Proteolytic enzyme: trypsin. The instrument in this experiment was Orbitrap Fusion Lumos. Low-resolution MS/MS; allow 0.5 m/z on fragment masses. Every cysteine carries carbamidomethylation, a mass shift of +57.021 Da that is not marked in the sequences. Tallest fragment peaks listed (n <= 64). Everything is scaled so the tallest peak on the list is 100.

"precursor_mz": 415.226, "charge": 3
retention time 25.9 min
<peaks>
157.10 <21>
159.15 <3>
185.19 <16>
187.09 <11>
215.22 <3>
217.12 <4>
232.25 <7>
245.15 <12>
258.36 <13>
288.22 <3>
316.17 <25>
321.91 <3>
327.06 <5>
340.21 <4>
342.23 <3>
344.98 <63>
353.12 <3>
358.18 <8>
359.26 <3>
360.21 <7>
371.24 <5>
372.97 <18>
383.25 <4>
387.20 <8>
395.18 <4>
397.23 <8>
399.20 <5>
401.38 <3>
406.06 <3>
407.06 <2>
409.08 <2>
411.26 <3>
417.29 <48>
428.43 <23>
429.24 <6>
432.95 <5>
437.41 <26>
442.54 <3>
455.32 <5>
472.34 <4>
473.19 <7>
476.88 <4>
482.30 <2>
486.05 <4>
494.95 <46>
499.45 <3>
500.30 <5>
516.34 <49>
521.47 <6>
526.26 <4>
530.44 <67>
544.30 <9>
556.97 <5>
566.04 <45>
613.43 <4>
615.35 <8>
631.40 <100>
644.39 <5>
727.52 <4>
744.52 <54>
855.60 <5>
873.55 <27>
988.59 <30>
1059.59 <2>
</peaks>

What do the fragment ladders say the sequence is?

At charge 3+, a precursor m/z of 415.226 gives a neutral mass of 1242.656 Da.

y ions read from the C-terminal end; the starting point is water plus a proton (19.018):
y2 232.25: +213.23 = a gap consistent with G + R, or N + V
y3 360.21: +127.96 = K/Q
y4 417.29: +57.08 = G
y5 516.34: +99.05 = V
y6 631.40: +115.06 = D
y7 744.52: +113.12 = L/I
y8 873.55: +129.03 = E
y9 988.59: +115.04 = D
y10 1059.59: +71.00 = A
Whole peptide (MH+) minus the last y ion: 184.07 = a gap consistent with A + L/I, or P + S

b-ion series, N-terminus onward, starting at 1.007 (a proton):
b2 185.19: +184.18 = a gap consistent with A + L/I, or P + S
b ion 371.24: +186.05 = a gap consistent with W, or A + D, or E + G, or S + V
b ion 500.30: +129.06 = E

Reading, N- to C-terminus: [184.18 Da]ADELDVG(K/Q)[213.23 Da] (unresolved stretches are given as masses). Mass does not tell L from I, so L stands for either.

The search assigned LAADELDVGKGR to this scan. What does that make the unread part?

LA accounts for the 184.18 gap (calc. 184.121).
GR accounts for the 213.23 gap (calc. 213.123).
Total: 1242.657 Da calculated, 1242.656 Da from the precursor.

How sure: 99%
Peak annotations: 232.25 y2, 360.21 y3, 417.29 y4, 516.34 y5, 631.40 y6, 316.17 y6(2+), 744.52 y7, 372.97 y7(2+), 873.55 y8, 437.41 y8(2+), 988.59 y9, 494.95 y9(2+), 1059.59 y10, 530.44 y10(2+), 566.04 y11(2+), 185.19 b2, 371.24 b4, 500.30 b5, 342.23 y3-H2O, 428.43 y8-H2O(2+), 482.30 b5-H2O, 472.34 a5, 157.10 a2 or y1-H2O